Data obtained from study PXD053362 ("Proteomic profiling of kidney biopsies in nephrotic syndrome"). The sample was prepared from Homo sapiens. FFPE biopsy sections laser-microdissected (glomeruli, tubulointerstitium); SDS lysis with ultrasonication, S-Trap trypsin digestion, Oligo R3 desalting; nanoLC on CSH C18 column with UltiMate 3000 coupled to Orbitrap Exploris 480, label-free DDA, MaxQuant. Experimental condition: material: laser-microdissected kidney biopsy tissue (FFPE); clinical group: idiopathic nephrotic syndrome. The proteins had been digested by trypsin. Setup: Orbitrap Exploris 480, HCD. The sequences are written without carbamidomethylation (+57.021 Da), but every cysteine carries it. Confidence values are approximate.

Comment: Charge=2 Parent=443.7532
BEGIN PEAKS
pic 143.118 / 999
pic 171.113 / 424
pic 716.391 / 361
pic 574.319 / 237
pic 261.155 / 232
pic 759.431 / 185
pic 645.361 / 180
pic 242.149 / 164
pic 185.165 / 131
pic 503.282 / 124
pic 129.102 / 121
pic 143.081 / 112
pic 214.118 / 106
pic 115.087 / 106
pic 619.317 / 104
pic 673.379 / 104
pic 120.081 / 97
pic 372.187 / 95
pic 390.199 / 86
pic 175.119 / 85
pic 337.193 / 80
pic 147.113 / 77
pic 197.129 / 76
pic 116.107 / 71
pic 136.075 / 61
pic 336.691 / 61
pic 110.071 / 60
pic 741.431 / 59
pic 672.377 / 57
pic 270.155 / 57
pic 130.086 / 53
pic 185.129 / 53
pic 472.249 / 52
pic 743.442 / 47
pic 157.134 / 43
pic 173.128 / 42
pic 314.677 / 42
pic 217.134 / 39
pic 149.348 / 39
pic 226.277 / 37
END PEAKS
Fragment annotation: 147.113 -> y(1), 261.155 -> y(2), 390.199 -> y(3), 503.282 -> y(4), 574.319 -> y(5), 645.361 -> y(6), 716.391 -> y(7), 171.113 -> b(2), 242.149 -> b(3), 129.102 -> y(1)-H2O, 130.086 -> y(1)-NH3, 372.187 -> y(3)-H2O, 143.118 -> a(2), 115.087 -> internal-AA-CO, 143.081 -> internal-AA, 157.134 -> internal-LA-CO, 185.129 -> internal-LA, 214.118 -> internal-AAA
Ranked matches:
- GLAAALENK (99%)
Calculated mass: 885.4920 Da; Precursor mass error: -0.2 ppm; Bonds covered: 7 of 8; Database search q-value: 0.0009; Species: Homo sapiens; Precursor neutral mass: 885.492 Da; Order not fixed by the main ion series: G1-L2